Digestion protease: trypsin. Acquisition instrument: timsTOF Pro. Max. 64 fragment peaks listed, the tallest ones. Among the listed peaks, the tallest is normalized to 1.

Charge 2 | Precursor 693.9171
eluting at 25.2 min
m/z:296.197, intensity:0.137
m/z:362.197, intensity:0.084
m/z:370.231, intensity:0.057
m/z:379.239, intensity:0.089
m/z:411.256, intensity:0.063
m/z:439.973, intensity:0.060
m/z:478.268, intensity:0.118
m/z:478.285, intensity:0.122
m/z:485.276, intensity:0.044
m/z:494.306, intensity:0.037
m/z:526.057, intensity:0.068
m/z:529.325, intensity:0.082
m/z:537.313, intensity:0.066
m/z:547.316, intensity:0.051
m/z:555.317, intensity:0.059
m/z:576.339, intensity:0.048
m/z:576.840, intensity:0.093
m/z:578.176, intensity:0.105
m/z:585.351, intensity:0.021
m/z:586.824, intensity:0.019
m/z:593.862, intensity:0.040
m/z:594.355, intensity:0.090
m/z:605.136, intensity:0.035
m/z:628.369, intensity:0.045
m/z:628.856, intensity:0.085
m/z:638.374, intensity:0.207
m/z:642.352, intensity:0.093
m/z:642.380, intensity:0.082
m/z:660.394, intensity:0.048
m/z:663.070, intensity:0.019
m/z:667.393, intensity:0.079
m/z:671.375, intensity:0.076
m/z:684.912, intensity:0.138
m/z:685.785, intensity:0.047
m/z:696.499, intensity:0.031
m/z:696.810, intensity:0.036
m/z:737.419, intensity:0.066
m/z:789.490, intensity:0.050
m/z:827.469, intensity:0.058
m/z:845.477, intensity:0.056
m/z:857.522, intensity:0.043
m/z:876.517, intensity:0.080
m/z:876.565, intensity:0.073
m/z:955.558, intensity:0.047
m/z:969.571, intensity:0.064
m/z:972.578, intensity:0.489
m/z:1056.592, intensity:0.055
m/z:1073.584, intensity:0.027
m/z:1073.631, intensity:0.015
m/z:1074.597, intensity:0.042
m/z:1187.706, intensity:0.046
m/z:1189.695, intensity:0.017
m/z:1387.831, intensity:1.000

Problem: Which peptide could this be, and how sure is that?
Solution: LSLTPSKLESLAK
Probability: 99%

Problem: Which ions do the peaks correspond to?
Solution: 296.197 is b3-H2O+, 478.285 is y9-NH3++, 485.276 is b9++, 494.306 is b5-H2O+, 537.313 is y10++, 547.316 is y5+, 555.317 is int PSKLE, 576.339 is b11-H2O++, 576.840 is b11-NH3++, 585.351 is b11++, 593.862 is y11++, 628.369 is y12-H2O++, 628.856 is y12-NH3++, 642.352 is int PSKLES, 642.380 is y6-H2O+, 660.394 is y6+, 684.912 is prec-H2O++, 857.522 is y8-H2O+, 955.558 is y9-NH3+, 969.571 is b9+, 972.578 is y9+, 1056.592 is b10+, 1073.631 is y10+

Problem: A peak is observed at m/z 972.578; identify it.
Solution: The annotation at m/z 972.578 is y9+, which stands for the last 9 residues (PSKLESLAK), charge 1+.

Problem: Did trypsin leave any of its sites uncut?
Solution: 1 left uncut: after K7.

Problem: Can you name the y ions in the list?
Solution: y5, y6, y9, y10 and y11.

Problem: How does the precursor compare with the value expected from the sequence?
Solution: The calculated value is m/z 693.9138, and the resulting error is +4.8 ppm.